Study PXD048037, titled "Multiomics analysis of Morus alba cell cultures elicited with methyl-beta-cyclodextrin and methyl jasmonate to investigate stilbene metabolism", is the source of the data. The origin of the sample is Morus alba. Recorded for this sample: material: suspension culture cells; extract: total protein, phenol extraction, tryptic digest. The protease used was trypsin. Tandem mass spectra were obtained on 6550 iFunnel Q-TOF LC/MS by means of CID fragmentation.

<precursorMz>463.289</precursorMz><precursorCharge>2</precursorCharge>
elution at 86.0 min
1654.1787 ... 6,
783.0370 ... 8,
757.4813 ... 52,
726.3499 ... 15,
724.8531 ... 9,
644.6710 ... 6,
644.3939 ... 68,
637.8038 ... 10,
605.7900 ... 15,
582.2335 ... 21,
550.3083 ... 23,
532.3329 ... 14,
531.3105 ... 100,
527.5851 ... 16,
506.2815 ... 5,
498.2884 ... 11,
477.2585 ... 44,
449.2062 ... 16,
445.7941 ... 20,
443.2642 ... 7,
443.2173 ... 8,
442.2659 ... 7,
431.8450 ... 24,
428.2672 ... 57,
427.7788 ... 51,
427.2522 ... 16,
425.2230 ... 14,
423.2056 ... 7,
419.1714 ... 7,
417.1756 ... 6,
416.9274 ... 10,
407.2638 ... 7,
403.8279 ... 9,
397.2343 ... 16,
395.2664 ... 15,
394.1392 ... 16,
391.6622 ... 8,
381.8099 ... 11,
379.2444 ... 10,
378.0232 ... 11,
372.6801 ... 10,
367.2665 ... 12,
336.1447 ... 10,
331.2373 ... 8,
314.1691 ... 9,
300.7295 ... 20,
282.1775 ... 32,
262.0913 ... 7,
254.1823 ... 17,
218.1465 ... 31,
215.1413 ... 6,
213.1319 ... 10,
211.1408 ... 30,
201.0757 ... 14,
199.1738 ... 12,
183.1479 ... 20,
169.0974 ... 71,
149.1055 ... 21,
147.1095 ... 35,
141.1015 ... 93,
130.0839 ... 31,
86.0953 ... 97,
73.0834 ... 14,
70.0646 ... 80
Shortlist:
- APILAELAK	secure
Mods: none; Calculated monoisotopic mass: 924.5644 Da; Explained intensity: 54%; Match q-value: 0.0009; Source protein: Thioredoxin H-type 1 (L484_021898, W9S3Z3); Observed mass: 924.563 Da; Specificity: one end was not made by the enzyme; Residues whose order the peaks leave open: A5-E6, A8-K9
Peak assignments: y2 at 218.1465; y3 at 331.2373; y5 at 531.3105; y6 at 644.3939; y7 at 757.4813; y7²⁺ at 379.2444; y8²⁺ at 427.7788; b2 at 169.0974; b3 at 282.1775; b4 at 395.2664; y1-NH3 at 130.0839; y4-H2O at 442.2659; a2 at 141.1015; a3 at 254.1823; internal LAE at 314.1691; internal ILAE at 427.2522; P immonium at 70.0646; L/I immonium at 86.0953